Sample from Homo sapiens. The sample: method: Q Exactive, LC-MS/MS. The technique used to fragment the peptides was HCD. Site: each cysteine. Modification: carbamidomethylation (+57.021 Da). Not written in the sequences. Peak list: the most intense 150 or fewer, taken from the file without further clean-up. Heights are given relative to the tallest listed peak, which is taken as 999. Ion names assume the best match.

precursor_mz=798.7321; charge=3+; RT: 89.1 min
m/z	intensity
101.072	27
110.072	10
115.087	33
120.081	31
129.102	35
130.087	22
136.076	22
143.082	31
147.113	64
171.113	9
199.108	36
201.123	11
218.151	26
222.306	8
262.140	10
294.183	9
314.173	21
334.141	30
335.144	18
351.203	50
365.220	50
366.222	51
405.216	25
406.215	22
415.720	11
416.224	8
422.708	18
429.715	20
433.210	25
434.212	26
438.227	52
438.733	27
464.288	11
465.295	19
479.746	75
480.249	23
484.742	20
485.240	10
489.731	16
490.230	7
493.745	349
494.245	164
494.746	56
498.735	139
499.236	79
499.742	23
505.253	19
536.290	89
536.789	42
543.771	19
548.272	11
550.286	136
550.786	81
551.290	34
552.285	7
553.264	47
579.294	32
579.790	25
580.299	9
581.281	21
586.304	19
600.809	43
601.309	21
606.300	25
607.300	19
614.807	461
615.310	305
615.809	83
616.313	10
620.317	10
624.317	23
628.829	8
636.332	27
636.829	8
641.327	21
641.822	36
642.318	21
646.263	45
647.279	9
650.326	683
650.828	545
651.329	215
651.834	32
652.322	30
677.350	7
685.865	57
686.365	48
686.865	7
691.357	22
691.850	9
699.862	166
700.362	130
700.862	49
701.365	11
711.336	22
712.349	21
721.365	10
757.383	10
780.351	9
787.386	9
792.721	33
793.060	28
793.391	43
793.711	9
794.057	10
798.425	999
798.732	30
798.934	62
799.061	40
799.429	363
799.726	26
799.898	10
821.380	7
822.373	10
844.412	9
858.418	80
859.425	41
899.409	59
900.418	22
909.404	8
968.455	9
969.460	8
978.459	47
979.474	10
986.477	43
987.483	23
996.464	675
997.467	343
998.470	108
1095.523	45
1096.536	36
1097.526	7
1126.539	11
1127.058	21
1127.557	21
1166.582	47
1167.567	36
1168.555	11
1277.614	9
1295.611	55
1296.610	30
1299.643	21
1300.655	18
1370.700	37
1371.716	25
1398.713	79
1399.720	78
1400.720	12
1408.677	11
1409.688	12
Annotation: 101.072 is immonium Q, 110.072 is immonium H, 115.087 is a2, 120.081 is immonium F, 129.102 is y1-H2O, 130.087 is y1-NH3, 143.082 is b2, 147.113 is y1, 171.113 is int. AV, 199.108 is int. PT, 294.183 is y2, 314.173 is int. IEA, 351.203 is y3, 429.715 is b8++, 484.742 is b9-H2O++, 485.240 is b9-H2O++ isotope, 489.731 is y10-H2O++, 490.230 is y10-H2O++ isotope, 493.745 is b9++, 494.245 is b9++ isotope, 494.746 is b9++ 2nd isotope, 498.735 is y10++, 499.236 is y10++ isotope, 499.742 is y10++ 2nd isotope, 548.272 is y11++, 550.286 is b10++, 550.786 is b10++ isotope, 551.290 is b10++ 2nd isotope, 553.264 is y5, 614.807 is b11++, 615.310 is b11++ isotope, 615.809 is b11++ 2nd isotope, 616.313 is b11++ 3rd isotope, 620.317 is b6, 641.327 is b12-H2O++, 650.326 is b12++, 650.828 is b12++ isotope, 651.329 is b12++ 2nd isotope, 651.834 is b12++ 3rd isotope, 699.862 is b13++, 700.362 is b13++ isotope, 700.862 is b13++ 2nd isotope, 701.365 is b13++ 3rd isotope, 711.336 is y7, 721.365 is b7, 780.351 is y8-H2O, 792.721 is p-H2O+++, 793.060 is p-H2O+++ isotope, 793.391 is p-H2O+++ 2nd isotope, 798.732 is p+++, 799.061 is p+++ isotope, 858.418 is b8, 859.425 is b8 isotope, 899.409 is y9, 900.418 is y9 isotope, 978.459 is y10-H2O, 986.477 is b9, 987.483 is b9 isotope, 996.464 is y10, 997.467 is y10 isotope, 998.470 is y10 2nd isotope, 1095.523 is y11, 1096.536 is y11 isotope, 1126.539 is y21++, 1166.582 is y12, 1277.614 is y13-H2O, 1295.611 is y13, 1296.610 is y13 isotope, 1299.643 is b12, 1300.655 is b12 isotope, 1398.713 is b13, 1399.720 is b13 isotope, 1400.720 is b13 2nd isotope
First choice: AASSFRTHQIEAVPTSSASDGFK
Conf.: 0.99
Next best: none close
Calculated mass: 2393.1612 Da | Matched intensity: 67% | Bond coverage: 15 of 22 | Protein match: Sterol carrier protein 2 (SCP2, P22307) | Residues: 410-432 | Precursor neutral mass: 2393.174 Da